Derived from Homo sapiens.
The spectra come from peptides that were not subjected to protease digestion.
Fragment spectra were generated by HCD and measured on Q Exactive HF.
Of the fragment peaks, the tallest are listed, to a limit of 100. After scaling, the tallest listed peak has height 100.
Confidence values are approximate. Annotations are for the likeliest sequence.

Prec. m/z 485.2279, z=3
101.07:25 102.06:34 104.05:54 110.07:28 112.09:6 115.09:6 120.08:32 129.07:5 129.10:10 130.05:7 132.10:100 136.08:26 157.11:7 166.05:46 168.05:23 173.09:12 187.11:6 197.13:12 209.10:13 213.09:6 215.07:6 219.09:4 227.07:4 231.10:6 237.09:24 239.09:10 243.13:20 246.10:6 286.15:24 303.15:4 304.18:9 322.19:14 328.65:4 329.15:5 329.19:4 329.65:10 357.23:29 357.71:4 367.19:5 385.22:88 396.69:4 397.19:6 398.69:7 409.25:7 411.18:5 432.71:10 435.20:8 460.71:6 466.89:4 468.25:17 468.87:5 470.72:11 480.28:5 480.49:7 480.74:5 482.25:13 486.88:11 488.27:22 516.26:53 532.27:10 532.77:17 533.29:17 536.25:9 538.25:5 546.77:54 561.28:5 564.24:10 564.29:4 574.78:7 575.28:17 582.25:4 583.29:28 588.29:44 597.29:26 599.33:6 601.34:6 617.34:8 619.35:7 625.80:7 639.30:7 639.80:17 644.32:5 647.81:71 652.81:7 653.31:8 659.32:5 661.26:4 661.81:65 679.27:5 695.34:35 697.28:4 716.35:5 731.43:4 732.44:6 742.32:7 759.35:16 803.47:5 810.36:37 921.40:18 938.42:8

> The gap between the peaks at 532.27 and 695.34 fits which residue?
Taking the difference yields 163.07, in agreement with tyrosine (Y), residue mass 163.06.

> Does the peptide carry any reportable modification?
No reportable modification.

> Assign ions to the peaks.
[(101.07, "Imm-Q"), (102.06, "Imm-E"), (104.05, "Imm-M"), (112.09, "Imm-R-NH3"), (132.10, "y1"), (136.08, "Imm-Y"), (243.13, "y2-H2O"), (286.15, "b2"), (357.23, "a3"), (385.22, "b3"), (435.20, "int. DYR"), (460.71, "y7-H2O++"), (488.27, "a4"), (516.26, "b4"), (532.27, "y4"), (564.24, "int. YRDE"), (644.32, "b5"), (695.34, "y5"), (742.32, "b6-NH3"), (759.35, "b6"), (810.36, "y6"), (921.40, "y7-NH3"), (938.42, "y7")]

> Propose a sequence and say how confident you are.
REVMQDYRDEL
Chance of being right: 90%
Also possible: -

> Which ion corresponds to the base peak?
That peak, m/z 132.10, is y1: the last residue (L), charge 1+.